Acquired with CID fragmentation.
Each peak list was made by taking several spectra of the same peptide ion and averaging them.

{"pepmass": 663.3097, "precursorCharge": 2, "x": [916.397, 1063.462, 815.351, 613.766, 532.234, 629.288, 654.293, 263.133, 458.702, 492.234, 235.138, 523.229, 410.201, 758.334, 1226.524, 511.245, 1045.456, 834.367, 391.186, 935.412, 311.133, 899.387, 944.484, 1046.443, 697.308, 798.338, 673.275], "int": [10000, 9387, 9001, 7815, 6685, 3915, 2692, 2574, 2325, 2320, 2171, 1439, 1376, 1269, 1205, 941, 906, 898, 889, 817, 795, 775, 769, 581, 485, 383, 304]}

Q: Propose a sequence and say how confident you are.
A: VYFTGEHTSER [99%]

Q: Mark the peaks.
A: a_2 at 235.138; b_2 at 263.133; int(YF) at 311.133; y_3 at 391.186; b_3 at 410.201; y_8^2 at 458.702; y_4 at 492.234; b_4 at 511.245; y_9-H2O^2 at 523.229; y_9^2 at 532.234; y_10^2 at 613.766; y_5 at 629.288; precursor-H2O^2 at 654.293; b_6 at 697.308; y_6 at 758.334; y_7 at 815.351; b_7 at 834.367; y_8 at 916.397; b_8 at 935.412; y_9-H2O at 1045.456; y_9-NH3 at 1046.443; y_9 at 1063.462; y_10 at 1226.524

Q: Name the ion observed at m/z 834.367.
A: The ion at m/z 834.367 is b_7, corresponding to the first 7 residues (VYFTGEH), charge 1+.

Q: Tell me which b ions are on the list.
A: b2, b3, b4, b6, b7 and b8.

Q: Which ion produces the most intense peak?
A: m/z: 916.397 | Ion: y_8 | Description: the last 8 residues (TGEHTSER), charge 1+

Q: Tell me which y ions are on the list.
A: y3, y4, y5, y6, y7, y8, y9 and y10.